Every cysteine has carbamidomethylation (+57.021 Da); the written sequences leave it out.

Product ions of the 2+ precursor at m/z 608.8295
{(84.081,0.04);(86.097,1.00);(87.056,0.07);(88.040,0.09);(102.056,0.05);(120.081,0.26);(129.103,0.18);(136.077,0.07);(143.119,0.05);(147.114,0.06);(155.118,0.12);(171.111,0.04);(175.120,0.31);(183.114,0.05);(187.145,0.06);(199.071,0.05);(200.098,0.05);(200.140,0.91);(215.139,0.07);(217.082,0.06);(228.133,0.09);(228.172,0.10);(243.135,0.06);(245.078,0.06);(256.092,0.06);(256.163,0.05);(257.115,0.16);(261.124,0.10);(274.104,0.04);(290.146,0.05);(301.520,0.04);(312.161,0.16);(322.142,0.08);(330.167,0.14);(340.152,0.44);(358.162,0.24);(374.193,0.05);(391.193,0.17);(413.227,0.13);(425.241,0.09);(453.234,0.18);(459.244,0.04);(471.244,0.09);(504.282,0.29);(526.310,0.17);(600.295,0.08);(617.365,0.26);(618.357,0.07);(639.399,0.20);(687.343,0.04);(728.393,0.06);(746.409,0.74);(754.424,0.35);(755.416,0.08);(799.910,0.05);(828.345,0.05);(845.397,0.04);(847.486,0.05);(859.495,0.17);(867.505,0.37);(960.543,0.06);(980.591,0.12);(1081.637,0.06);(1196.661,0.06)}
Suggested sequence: [+27.9949]-IDTIEIITDR
Certainty: 90%
Also possible: none found
Elemental formula: C52H89N13O20
Precursor error: +8.0 ppm
Intensity explained: 51%
Backbone bonds with an ion: 8 of 9
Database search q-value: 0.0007
Source protein: Heterogeneous nuclear ribonucleoproteins A2/B1 (HNRNPA2B1, P22626)
Location: 138-147
Neutral mass: 1215.644 Da
Order not fixed by the main ion series: I1-D2
Identified fragments:
{(84.081,0.04) [unknown];(86.097,1.00) [imm. L/I];(87.056,0.07) [unknown];(88.040,0.09) [imm. D];(102.056,0.05) [imm. E];(120.081,0.26) [unknown];(129.103,0.18) [unknown];(136.077,0.07) [unknown];(143.119,0.05) [unknown];(147.114,0.06) [unknown];(155.118,0.12) [unknown];(171.111,0.04) [unknown];(175.120,0.31) [y(1)];(183.114,0.05) [unknown];(187.145,0.06) [TI-CO internal];(199.071,0.05) [DT-H2O internal];(200.098,0.05) [unknown];(200.140,0.91) [unknown];(215.139,0.07) [TI internal];(217.082,0.06) [DT internal];(228.133,0.09) [unknown];(228.172,0.10) [unknown];(243.135,0.06) [IE internal];(245.078,0.06) [unknown];(256.092,0.06) [unknown];(256.163,0.05) [unknown];(257.115,0.16) [b(2)];(261.124,0.10) [unknown];(274.104,0.04) [unknown];(290.146,0.05) [y(2)];(301.520,0.04) [unknown];(312.161,0.16) [unknown];(322.142,0.08) [unknown];(330.167,0.14) [a(3)];(340.152,0.44) [b(3)-H2O];(358.162,0.24) [b(3)];(374.193,0.05) [unknown];(391.193,0.17) [y(3)];(413.227,0.13) [unknown];(425.241,0.09) [unknown];(453.234,0.18) [b(4)-H2O];(459.244,0.04) [unknown];(471.244,0.09) [b(4)];(504.282,0.29) [y(4)];(526.310,0.17) [unknown];(600.295,0.08) [b(5)];(617.365,0.26) [y(5)];(618.357,0.07) [unknown];(639.399,0.20) [unknown];(687.343,0.04) [unknown];(728.393,0.06) [y(6)-H2O];(746.409,0.74) [y(6)];(754.424,0.35) [unknown];(755.416,0.08) [unknown];(799.910,0.05) [unknown];(828.345,0.05) [unknown];(845.397,0.04) [unknown];(847.486,0.05) [unknown];(859.495,0.17) [y(7)];(867.505,0.37) [unknown];(960.543,0.06) [y(8)];(980.591,0.12) [unknown];(1081.637,0.06) [unknown];(1196.661,0.06) [unknown]}

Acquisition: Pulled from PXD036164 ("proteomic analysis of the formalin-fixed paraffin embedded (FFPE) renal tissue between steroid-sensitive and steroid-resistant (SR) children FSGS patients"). Taxon: Homo sapiens. Conditions of this sample: material: kidney biopsy, formalin-fixed paraffin-embedded; clinical group: focal segmental glomerulosclerosis (children). Proteins were digested with trypsin. Note that the data were acquired on Q Exactive HF with HCD fragmentation.